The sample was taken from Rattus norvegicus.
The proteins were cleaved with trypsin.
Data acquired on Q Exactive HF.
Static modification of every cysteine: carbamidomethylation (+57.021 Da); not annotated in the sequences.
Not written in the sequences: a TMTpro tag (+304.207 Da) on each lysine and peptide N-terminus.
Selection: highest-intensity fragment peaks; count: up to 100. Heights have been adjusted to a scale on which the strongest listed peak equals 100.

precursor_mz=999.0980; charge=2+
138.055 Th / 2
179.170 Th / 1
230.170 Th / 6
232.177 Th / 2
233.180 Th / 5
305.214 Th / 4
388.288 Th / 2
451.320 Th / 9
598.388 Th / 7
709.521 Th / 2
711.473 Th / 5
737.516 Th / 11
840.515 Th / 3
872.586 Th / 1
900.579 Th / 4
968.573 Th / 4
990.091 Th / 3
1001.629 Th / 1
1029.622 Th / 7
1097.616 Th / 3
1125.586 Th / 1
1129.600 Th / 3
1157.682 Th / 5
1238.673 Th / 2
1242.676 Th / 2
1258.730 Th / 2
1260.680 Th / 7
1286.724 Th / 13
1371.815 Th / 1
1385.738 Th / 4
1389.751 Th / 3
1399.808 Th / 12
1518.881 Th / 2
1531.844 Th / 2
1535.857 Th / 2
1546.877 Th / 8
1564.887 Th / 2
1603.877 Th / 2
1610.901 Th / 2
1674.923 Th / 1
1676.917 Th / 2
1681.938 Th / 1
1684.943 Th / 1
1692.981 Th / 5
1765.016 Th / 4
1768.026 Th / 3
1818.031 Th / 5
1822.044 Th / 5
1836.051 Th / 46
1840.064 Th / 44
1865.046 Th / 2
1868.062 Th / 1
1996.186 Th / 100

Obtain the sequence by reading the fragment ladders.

The precursor ion at m/z 999.0980 carries charge 2+, so its neutral mass is 1996.181 Da.

Reading the y ions from the C-terminus, with water plus a proton (19.018) as the start:
y1 451.320: +432.302 = K(+304.21)
y2 598.388: +147.068 = F
y3 711.473: +113.085 = L/I
y4 840.515: +129.042 = E
y5 968.573: +128.058 = Q
y6 1097.616: +129.043 = E
y7 1260.680: +163.064 = Y
What is left from the last y ion to MH+: 736.51 = K(+304.21) with the terminal +304.21

b ladder (N-terminus first), start = proton (1.007):
b1 737.516: +736.509 = K(+304.21) with the terminal +304.21
b2 900.579: +163.063 = Y
b3 1029.622: +129.043 = E
b4 1157.682: +128.060 = Q
b5 1286.724: +129.042 = E
b6 1399.808: +113.084 = L/I
b7 1546.877: +147.069 = F
Going from the last b ion to the whole peptide (MH+ minus water): 432.30 = K(+304.21)

Peptide match KYEQELFK; calc. mass 1996.181 Da. The steps do not tell L from I, so the letters chosen there are not shown by the ladders.

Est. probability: 99%
Fragment ions: 305.21 is tag ion; 451.32 is y1+; 598.39 is y2+; 709.52 is a1+; 711.47 is y3+; 737.52 is b1+; 840.52 is y4+; 872.59 is a2+; 900.58 is b2+; 968.57 is y5+; 990.09 is prec-H2O++; 1001.63 is a3+; 1029.62 is b3+; 1097.62 is y6+; 1157.68 is b4+; 1242.68 is y7-H2O+; 1258.73 is a5+; 1260.68 is y7+; 1286.72 is b5+; 1371.82 is a6+; 1399.81 is b6+; 1518.88 is a7+; 1546.88 is b7+